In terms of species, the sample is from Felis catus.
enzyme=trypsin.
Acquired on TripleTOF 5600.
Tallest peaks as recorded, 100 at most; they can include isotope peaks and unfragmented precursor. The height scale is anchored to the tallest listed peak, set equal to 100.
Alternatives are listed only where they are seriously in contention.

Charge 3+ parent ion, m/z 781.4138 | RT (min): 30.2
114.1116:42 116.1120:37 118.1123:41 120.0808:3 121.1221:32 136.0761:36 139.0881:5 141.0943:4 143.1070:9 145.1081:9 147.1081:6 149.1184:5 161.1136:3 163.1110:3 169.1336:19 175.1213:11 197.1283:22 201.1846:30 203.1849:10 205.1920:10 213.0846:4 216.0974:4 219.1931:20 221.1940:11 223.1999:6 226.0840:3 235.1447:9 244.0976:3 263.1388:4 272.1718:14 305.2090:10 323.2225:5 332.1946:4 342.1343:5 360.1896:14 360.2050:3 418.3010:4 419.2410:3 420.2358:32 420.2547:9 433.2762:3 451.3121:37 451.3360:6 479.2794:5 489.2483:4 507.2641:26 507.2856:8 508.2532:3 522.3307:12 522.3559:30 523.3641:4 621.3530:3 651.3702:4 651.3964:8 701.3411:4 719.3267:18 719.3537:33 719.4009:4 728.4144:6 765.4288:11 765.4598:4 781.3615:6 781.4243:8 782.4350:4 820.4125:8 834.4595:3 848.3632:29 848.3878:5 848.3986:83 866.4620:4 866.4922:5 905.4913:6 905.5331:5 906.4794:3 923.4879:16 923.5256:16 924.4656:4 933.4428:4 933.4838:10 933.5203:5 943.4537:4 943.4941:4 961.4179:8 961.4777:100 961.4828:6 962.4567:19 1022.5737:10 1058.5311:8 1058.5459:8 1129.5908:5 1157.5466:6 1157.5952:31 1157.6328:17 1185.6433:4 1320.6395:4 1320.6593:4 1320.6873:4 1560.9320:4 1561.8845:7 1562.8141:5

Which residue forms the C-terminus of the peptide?
Lysine, K.

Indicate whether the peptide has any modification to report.
Yes - an iTRAQ 8-plex tag on the N-terminus and an iTRAQ 8-plex tag on K16.

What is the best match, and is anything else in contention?
* [iTRAQ8plex]-DSPDELPVYVGTNEAK[iTRAQ8plex] (0.99)

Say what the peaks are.
114.1116 (reporter); 116.1120 (reporter); 118.1123 (reporter); 121.1221 (reporter); 136.0761 (immonium Y); 169.1336 (int. PV-CO); 197.1283 (int. PV); 213.0846 (int. PD); 216.0974 (int. TN); 235.1447 (int. VY-CO); 263.1388 (int. VY); 360.1896 (int. PVY); 420.2358 (b1); 451.3121 (y1); 479.2794 (a2); 507.2641 (b2); 522.3559 (y2); 523.3641 (y2 13C); 651.3964 (y3); 701.3411 (b4-H2O); 719.3537 (b4); 765.4288 (y4); 848.3986 (b5); 866.4922 (y5); 905.4913 (y6-H2O); 906.4794 (y6-NH3); 923.5256 (y6); 933.4838 (a6); 943.4537 (b6-H2O); 961.4777 (b6); 1022.5737 (y7); 1058.5311 (b7); 1157.5952 (b8); 1185.6433 (y8); 1320.6593 (b9)

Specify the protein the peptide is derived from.
Histone PARylation factor 1 (HPF1, A0ABI7WX54), residues 134 to 149.